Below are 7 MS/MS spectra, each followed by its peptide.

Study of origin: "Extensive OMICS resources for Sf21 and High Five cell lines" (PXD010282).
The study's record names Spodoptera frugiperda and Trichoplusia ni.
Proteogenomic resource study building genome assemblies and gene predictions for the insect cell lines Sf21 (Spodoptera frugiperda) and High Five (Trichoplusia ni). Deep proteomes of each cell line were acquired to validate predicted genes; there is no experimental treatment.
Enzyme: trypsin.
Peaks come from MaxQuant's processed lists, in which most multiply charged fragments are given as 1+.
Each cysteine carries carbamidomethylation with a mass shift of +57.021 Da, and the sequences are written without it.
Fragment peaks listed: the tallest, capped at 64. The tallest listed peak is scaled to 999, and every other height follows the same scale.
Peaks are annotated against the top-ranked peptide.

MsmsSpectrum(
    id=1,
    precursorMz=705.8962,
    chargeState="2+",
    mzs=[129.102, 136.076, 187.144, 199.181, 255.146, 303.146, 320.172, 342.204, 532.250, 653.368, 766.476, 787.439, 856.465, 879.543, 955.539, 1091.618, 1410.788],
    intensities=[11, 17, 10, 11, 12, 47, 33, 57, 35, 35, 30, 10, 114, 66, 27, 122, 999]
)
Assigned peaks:
136.076: immonium Y
255.146: y2-17
303.146: b2-17
320.172: b2
342.204: int(DLL)
532.250: b4
653.368: y7
879.543: y9
1091.618: y11
1410.788: prec
Best hit: YRPDLLPAAAAPR
Match confidence: 90%
Runners-up: n/a
Matched intensity: 87%
Taxon: Trichoplusia ni

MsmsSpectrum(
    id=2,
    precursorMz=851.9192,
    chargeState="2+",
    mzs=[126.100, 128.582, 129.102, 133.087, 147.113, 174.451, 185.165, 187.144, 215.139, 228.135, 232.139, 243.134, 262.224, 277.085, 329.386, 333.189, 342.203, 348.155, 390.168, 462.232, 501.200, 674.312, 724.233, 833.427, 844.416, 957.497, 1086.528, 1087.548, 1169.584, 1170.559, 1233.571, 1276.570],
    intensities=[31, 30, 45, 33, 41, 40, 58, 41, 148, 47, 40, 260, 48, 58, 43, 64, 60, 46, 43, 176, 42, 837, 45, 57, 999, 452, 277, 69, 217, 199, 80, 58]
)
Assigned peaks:
215.139: a2
228.135: int(VQ)
232.139: y2
243.134: b2
277.085: int(M[Oxidation]E)
333.189: y3
342.203: b3
390.168: int(M[Oxidation]EI)
462.232: y4
674.312: y6
844.416: y8
957.497: y9
1086.528: y10
1169.584: y11-64
1233.571: y11
Best hit: LEVQM[Oxidation]EIGLPDETGR
Match confidence: 99%
Runners-up: n/a
Matched intensity: 80%
Taxon: Trichoplusia ni

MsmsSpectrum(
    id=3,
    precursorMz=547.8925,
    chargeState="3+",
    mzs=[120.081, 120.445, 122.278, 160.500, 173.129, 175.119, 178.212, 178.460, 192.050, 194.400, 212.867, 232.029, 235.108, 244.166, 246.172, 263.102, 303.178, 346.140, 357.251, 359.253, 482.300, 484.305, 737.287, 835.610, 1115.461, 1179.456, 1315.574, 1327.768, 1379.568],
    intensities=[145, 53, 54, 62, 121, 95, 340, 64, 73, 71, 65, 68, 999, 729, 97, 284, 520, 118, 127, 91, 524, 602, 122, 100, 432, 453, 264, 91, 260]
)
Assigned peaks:
120.081: immonium F
175.119: y1
235.108: a2
263.102: b2
303.178: y2
346.140: b3-18
737.287: y6
1115.461: y10-64
1179.456: y10
1315.574: y12-64
1379.568: y12
Best hit: DFTVSAM[Oxidation]HGDM[Oxidation]DQR
Match confidence: 90%
Runners-up: n/a
Matched intensity: 53%

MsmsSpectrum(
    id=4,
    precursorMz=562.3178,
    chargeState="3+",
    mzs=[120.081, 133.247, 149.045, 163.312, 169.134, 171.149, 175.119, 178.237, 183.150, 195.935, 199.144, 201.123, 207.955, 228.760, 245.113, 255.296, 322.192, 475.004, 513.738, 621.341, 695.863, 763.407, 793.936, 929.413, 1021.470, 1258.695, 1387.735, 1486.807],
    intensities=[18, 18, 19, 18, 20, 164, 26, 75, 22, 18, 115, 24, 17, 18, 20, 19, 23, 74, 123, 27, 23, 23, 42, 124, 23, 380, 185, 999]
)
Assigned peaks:
120.081: immonium F
171.149: a2
175.119: y1
199.144: b2
621.341: y10-17^2
1258.695: y10
1387.735: y11
1486.807: y12
Best hit: VVVEPLELAQEFRR
Match confidence: 90%
Runners-up: n/a
Matched intensity: 72%

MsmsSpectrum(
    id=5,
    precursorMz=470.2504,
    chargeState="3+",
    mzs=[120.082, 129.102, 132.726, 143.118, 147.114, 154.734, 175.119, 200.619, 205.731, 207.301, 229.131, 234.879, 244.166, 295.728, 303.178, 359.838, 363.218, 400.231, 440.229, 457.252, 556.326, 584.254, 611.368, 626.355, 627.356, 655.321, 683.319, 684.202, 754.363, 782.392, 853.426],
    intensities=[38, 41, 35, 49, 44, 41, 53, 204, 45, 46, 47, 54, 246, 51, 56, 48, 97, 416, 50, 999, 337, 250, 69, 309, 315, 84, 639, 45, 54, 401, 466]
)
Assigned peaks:
175.119: y1
200.619: y4^2
229.131: y5^2
303.178: y3
400.231: y4
440.229: y5-17
457.252: y5
556.326: y6
584.254: b5
627.356: y7
655.321: a6
683.319: b6
782.392: b7
853.426: b8
Best hit: M[Oxidation]LHGEVVAVGPGAR
Match confidence: 99%
Runners-up: n/a
Matched intensity: 77%
Taxon: Trichoplusia ni

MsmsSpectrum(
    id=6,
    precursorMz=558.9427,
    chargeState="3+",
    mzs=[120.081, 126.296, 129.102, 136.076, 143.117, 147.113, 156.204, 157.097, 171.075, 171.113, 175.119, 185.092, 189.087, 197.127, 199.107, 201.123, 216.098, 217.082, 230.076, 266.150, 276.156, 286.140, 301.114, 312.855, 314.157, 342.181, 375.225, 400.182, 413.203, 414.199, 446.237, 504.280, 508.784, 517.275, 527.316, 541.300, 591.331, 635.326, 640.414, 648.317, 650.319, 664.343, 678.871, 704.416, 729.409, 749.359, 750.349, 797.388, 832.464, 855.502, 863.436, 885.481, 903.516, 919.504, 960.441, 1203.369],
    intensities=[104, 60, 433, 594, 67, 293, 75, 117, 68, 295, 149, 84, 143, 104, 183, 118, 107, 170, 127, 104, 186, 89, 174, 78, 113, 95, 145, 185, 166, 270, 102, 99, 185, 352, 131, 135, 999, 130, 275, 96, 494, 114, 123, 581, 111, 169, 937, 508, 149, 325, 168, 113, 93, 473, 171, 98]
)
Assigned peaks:
175.119: y1
230.076: b2
301.114: b3
400.182: b4
504.280: y4
635.326: y5
750.349: y6
863.436: y7
Best hit: NDAVVAGGGAIDMEISR
Match confidence: 99%
Runners-up: n/a
Matched intensity: 16%
Taxon: Trichoplusia ni

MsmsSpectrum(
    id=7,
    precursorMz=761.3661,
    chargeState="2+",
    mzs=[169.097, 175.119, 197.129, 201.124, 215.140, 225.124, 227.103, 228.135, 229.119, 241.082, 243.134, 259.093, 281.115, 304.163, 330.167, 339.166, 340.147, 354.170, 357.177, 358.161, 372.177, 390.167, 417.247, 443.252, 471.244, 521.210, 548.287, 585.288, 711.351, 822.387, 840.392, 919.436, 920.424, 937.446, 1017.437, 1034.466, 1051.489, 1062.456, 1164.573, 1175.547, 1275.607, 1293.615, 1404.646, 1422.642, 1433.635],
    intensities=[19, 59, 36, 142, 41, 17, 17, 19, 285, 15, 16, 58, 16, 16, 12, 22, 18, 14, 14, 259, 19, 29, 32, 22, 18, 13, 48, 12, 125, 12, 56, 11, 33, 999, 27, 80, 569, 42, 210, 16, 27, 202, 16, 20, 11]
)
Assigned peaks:
175.119: y1
201.124: a2
215.140: int(EI-28)
225.124: int(EI-18)
227.103: int(PE)
228.135: int(IN)
229.119: b2
241.082: int(EE-18)
243.134: int(EI)
259.093: int(EE)
304.163: y2
330.167: a3
339.166: int(EIN-18)
340.147: b3-18
357.177: int(EIN)
358.161: b3
372.177: int(EEI)
390.167: int(PEY)
417.247: y3
443.252: a4
471.244: b4
521.210: int(PEYM)
548.287: y4
585.288: b5
711.351: y5
822.387: y6-18
840.392: y6
919.436: y7-18
920.424: y7-17
937.446: y7
1034.466: y8-17
1051.489: y8
1164.573: y9
1275.607: y10-18
1293.615: y10
1404.646: y11-18
Best hit: VEEINPEYMLER
Match confidence: 99%
Runners-up: n/a
Matched intensity: 95%